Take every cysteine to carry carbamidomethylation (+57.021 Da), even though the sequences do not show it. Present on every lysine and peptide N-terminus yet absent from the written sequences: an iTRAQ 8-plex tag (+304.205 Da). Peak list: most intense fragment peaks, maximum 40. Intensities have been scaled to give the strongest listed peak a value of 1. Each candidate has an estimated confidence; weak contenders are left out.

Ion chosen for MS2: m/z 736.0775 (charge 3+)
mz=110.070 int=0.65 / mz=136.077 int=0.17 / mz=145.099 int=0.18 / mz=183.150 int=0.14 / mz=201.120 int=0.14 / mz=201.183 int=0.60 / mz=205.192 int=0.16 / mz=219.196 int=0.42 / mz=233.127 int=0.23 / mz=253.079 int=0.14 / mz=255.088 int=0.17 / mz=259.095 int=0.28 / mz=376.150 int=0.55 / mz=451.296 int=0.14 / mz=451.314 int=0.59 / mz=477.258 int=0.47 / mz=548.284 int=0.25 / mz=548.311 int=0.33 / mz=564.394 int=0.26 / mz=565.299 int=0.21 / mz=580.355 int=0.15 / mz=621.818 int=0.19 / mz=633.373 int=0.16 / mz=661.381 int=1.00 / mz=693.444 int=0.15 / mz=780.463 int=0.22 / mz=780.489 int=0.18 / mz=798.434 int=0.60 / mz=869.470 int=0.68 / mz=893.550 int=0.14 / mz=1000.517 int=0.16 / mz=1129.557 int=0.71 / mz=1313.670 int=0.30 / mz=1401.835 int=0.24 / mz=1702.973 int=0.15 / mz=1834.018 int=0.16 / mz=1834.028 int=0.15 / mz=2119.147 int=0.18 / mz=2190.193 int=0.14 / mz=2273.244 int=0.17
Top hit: GDALHAMELALSLEK
ID confidence: 99%
Calculated mass: 2205.2289 Da; Mass error: -8.2 ppm; Matched intensity: 53%; Backbone bonds with an ion: 13 of 14; Observed mass: 2205.211 Da; Order taken from the database: G1-D2
Ion assignments:
  661.381 b4+
  1129.557 b8+
  869.470 b6+
  110.070 imm(H)
  798.434 b5+
  451.314 y1+
  477.258 b2+
  1313.670 b10+
  548.284 b3+
  621.818 b9++
  780.489 y4+
  1000.517 b7+
  580.355 y2+
  693.444 y3+
  201.120 internal-LS
  893.550 y5+
Another precursor seems to contribute: RQPEGPKPGFMVEGATLETVTPIPYDVVNDLK, charge 6, m/z 735.91; its peaks: y2+ 564.394, b7+ 1401.835, b10+ 1702.973, b11+ 1834.018, b14+ 2119.147

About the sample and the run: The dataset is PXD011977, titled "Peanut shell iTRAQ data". Sample species: Arachis hypogaea. Sample conditions: run type: fraction series; material: shell; extract: high-pH reversed-phase peptide fraction; itraq channels: mixed treatment conditions. Peptides were produced with trypsin as the protease. Acquired on TripleTOF 5600.